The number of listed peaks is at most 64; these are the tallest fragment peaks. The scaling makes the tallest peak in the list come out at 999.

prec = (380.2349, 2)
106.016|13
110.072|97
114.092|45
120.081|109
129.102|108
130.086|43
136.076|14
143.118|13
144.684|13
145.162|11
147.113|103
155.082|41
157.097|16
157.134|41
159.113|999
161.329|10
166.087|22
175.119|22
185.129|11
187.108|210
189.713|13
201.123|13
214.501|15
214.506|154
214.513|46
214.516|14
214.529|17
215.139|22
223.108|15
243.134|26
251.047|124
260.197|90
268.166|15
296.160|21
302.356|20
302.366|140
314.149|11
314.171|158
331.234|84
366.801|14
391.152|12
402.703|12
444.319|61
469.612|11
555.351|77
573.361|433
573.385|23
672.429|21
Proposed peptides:
- SVELAIK	99%
Modifications: none
Chemical formula: C34H62N8O11
Error: +1.9 ppm
Bond coverage: 6 of 6
Residues whose order the peaks leave open: none
Marked peaks:
  159.113 a2+
  573.361 y5+
  187.108 b2+
  314.171 int ELA
  129.102 y1-H2O+
  147.113 y1+
  260.197 y2+
  331.234 y3+
  555.351 y5-H2O+
  444.319 y4+
  130.086 y1-NH3+
  157.134 int LA-CO
  243.134 int EL
  215.139 int EL-CO
  296.160 int ELA-H2O
  672.429 y6+
  185.129 int LA

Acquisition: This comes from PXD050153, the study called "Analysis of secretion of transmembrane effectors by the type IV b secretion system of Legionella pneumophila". This one is from Legionella pneumophila. Digested with trypsin. Acquisition: HCD on Q Exactive.